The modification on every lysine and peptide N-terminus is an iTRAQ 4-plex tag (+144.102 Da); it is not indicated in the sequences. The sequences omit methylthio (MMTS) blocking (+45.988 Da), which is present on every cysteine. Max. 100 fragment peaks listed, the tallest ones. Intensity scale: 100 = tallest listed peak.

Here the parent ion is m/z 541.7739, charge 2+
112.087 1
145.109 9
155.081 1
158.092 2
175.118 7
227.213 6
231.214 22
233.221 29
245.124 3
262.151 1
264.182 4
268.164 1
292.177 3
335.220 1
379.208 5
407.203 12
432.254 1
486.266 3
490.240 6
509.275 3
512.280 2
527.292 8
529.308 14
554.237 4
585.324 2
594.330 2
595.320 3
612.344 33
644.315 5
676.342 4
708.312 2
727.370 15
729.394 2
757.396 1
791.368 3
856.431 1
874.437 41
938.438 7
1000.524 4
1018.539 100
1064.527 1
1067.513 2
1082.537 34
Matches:
- FDM(+15.99)PGLSR [0.99]
Modifications: oxidation on M3
Chemical formula: C44[13C]3H75N12[15N]O14S
Calculated mass: 1081.5348 Da
Precursor mass error: -1.4 ppm
Matched intensity: 42%
Cleavages seen: 7 of 7
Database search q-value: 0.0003
Residues the ladder does not order: none
Fragment annotation: immonium R-NH3 (112.09), cleaved tag (145.11), y1-NH3 (158.09), y1 (175.12), y2-NH3 (245.12), y2 (262.15), a1 (264.18), b1 (292.18), a2 (379.21), b2 (407.20), y4 (432.25), b3-CH4SO (490.24), y5-NH3 (512.28), y5 (529.31), b3 (554.24), y6-CH4SO (612.34), b5-CH4SO (644.32), y6 (676.34), b5 (708.31), y7-CH4SO (727.37), b6-CH4SO (757.40), y7 (791.37), parent (1082.54)

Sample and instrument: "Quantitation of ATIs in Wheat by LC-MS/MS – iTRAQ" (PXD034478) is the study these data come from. The study covers Triticum aestivum and Triticum turgidum subsp. durum. The sample: material: wholemeal flour (grain); extract: total extractable protein (50% 1-propanol, Tris-HCl, DTT), tryptic peptides; itraq mix: control cultivar (114, 116) and ATI-silenced line (115, 117). The enzyme used for digestion was trypsin. Mass spectrometer: Q Exactive HF.